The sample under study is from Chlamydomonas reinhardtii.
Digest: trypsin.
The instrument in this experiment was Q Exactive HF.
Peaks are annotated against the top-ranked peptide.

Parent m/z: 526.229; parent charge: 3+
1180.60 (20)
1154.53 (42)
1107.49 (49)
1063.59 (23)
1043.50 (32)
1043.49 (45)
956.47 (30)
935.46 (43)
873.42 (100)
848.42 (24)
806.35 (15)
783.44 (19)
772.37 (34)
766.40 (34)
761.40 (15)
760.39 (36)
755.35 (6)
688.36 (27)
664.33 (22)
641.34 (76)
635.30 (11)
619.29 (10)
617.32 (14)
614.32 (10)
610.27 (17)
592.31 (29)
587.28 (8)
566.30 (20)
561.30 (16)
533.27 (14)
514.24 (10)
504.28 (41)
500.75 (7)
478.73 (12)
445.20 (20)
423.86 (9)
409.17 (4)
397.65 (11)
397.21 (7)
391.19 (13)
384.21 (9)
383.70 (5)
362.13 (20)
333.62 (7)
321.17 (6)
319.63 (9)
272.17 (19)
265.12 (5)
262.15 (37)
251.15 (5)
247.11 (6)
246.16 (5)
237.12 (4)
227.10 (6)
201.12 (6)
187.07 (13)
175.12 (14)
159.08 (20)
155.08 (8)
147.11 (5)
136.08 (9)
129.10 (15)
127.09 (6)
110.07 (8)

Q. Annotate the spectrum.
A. y1 +R = 175.12, y2 +S = 262.15, y3 +E = 391.19, y4 +L = 504.28, y5 +H = 641.34, y5²⁺ = 321.17, y6 +M = 772.37, y7 +T = 873.42, y9 +SM(ox) = 1107.49, y11³⁺ +PE = 445.20, b2 +DA = 187.07, y6-NH3 = 755.35, y9-CH4SO = 1043.49, a2 = 159.08, Imm-H = 110.07

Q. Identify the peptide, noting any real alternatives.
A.
#1 DAGPESM(ox)TMHLESR, firm, 99%